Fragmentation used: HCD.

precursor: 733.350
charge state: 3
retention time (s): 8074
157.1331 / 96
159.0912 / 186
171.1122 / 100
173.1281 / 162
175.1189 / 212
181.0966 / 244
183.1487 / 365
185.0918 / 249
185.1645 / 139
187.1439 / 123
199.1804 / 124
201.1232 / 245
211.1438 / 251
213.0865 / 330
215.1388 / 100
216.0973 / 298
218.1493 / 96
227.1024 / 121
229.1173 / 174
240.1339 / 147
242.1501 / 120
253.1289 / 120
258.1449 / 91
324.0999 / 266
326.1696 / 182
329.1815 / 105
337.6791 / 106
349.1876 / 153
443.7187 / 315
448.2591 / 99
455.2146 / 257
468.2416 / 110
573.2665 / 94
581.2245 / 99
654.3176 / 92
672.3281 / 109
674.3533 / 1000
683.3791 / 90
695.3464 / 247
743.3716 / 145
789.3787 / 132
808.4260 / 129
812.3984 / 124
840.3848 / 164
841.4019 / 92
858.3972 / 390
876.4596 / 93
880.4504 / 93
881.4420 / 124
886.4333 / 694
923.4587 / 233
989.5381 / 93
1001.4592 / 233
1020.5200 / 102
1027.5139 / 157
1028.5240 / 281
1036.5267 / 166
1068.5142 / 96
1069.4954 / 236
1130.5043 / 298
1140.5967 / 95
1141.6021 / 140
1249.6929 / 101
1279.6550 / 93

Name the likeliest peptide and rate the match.
VGTVEWADPIEDPDPEVMAK [99%]

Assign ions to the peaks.
y_2+ = 218.1493, y_3+ = 349.1876, y_4+ = 448.2591, y_6+ = 674.3533, y_6++ = 337.6791, y_7+ = 789.3787, y_8+ = 886.4333, y_8++ = 443.7187, y_9+ = 1001.4592, y_10+ = 1130.5043, b_3+ = 258.1449, b_6+ = 672.3281, b_7+ = 743.3716, b_8+ = 858.3972, y_2-NH3+ = 201.1232, b_3-H2O+ = 240.1339, b_5-H2O+ = 468.2416, b_6-H2O+ = 654.3176, b_8-H2O+ = 840.3848, internal-PI-CO = 183.1487, internal-DP-CO = 185.0918, internal-PI = 211.1438, internal-DP = 213.0865, internal-PE = 227.1024, internal-VE = 229.1173, internal-DPI = 326.1696, internal-DPIE = 455.2146, immonium W = 159.0912